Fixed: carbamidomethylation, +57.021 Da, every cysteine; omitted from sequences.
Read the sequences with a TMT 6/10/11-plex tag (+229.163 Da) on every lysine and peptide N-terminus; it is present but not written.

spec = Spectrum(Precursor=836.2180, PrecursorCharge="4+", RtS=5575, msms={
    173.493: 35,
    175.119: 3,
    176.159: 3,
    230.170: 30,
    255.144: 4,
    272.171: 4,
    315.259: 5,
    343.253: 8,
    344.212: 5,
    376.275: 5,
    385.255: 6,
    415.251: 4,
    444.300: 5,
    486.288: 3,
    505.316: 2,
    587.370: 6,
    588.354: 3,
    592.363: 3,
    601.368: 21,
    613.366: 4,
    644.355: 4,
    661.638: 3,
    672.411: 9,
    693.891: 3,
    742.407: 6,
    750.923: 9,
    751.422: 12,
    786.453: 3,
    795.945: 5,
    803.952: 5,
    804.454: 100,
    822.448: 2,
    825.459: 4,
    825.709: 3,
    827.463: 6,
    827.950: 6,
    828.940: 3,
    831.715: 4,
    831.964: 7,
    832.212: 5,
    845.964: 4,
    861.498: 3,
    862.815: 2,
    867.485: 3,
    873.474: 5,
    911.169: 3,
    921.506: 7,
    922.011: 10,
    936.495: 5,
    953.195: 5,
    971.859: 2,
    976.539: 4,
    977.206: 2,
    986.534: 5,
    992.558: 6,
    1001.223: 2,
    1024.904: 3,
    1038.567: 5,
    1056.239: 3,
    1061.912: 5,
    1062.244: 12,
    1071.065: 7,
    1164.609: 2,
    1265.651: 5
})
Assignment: NAAGTISKPSDSTGPITAKDEVELPR
Posterior probability: 0.99
Modified residues: only the fixed ones | Elemental formula: C136[13C]12H248N35[15N]3O48 | Backbone bonds with an ion: 14 of 25 | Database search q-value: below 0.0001
Interpreted peaks: y(1) = 175.119, cleaved tag = 230.170, y(2)-NH3 = 255.144, y(2) = 272.171, b(1) = 344.212, y(3) = 385.255, b(2) = 415.251, b(3) = 486.288, b(8)-H2O++ = 592.363, b(8)++ = 601.368, y(5) = 613.366, b(5) = 644.355, y(10)++ = 693.891, y(6) = 742.407, b(11)++ = 750.923, b(11)++ M+1 = 751.422, y(13)++ = 827.463, precursor-H2O++++ = 831.715, precursor-NH3++++ = 831.964, precursor-NH3++++ M+1 = 832.212, b(20)+++ = 867.485, b(14)++ = 873.474, y(15)++ = 921.506, y(15)++ M+1 = 922.011, y(24)+++ = 976.539, b(23)+++ = 986.534, y(18)++ = 1071.065

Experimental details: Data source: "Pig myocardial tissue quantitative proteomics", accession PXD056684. Sample species: Sus scrofa domesticus. Sample conditions: strain: Large White; material: myocardial tissue. For digestion, trypsin was used. Fragmentation by HCD; spectra measured on Orbitrap Fusion.